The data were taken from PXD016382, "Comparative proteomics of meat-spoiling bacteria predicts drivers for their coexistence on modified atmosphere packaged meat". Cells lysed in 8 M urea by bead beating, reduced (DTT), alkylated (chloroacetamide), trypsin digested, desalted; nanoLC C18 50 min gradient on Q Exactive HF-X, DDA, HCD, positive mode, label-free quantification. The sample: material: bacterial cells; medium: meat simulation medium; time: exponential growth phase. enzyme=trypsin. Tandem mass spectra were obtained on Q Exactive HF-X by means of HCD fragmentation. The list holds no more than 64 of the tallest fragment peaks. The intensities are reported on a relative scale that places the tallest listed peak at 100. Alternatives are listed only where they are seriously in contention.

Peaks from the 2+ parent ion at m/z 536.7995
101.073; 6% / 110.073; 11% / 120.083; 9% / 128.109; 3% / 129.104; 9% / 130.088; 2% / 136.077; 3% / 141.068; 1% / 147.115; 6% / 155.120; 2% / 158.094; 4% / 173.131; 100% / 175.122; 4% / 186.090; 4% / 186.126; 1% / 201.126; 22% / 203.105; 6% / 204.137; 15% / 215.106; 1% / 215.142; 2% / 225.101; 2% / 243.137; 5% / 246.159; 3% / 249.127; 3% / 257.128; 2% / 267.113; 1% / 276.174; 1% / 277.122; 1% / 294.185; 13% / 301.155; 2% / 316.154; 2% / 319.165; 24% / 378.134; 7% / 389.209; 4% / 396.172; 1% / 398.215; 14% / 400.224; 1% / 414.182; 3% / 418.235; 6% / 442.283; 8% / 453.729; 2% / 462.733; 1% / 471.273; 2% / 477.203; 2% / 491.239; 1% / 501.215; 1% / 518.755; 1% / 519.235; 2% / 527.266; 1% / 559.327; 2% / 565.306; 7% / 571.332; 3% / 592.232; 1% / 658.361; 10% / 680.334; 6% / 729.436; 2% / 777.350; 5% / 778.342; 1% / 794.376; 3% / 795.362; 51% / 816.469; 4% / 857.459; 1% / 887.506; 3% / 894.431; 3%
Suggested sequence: NAASAVVVDAR (fairly high, 90%)
Chemical formula: C44H77N15O16
Monoisotopic mass: 1071.5673 Da
Explained intensity: 6%
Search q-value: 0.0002
Measured neutral mass: 1071.584 Da
Interpreted peaks: {"y1+": 175.122, "y2+": 246.159, "y5+": 559.327, "y7+": 729.436, "y8+": 816.469, "y9+": 887.506, "b2+": 186.090, "b3+": 257.128, "y8-NH3++": 400.224, "a2+": 158.094}